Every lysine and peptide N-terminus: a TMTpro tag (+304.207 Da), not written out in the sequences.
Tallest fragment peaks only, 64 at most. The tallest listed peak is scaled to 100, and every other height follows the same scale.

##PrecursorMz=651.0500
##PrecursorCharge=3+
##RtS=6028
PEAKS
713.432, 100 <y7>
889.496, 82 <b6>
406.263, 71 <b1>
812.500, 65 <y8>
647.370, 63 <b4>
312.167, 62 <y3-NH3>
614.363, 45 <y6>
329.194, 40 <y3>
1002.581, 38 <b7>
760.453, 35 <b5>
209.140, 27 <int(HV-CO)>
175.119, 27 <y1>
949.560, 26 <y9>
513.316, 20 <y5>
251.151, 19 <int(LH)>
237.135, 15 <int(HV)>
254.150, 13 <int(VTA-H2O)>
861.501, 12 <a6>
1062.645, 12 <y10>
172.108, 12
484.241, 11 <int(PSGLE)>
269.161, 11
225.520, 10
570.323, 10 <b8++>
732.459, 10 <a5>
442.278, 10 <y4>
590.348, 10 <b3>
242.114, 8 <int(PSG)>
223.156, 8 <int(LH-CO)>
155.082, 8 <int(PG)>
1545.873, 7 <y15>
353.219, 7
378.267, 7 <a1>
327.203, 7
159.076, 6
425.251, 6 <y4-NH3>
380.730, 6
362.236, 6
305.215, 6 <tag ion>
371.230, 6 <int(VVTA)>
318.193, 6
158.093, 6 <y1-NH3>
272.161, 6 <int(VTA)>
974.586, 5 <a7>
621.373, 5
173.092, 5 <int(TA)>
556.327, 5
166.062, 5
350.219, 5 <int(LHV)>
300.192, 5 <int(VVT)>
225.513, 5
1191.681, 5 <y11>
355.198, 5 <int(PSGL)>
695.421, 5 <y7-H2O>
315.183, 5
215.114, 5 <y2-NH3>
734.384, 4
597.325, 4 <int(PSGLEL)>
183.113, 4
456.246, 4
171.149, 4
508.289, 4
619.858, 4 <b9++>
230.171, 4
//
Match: TPSGLELHVVTALPGR
Assignment confidence: very strong, 99%
Close rivals: -
Modified residues: only the fixed ones | Intensity explained: 89% | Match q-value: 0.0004 | Organism: Rattus norvegicus | Measured neutral mass: 1950.128 Da

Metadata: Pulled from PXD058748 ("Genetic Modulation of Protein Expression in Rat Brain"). Origin (species): Rattus norvegicus. Conditions of this sample: material: whole brain. Digested with trypsin. The mass spectrometer used was Orbitrap Fusion, with HCD as the fragmentation method.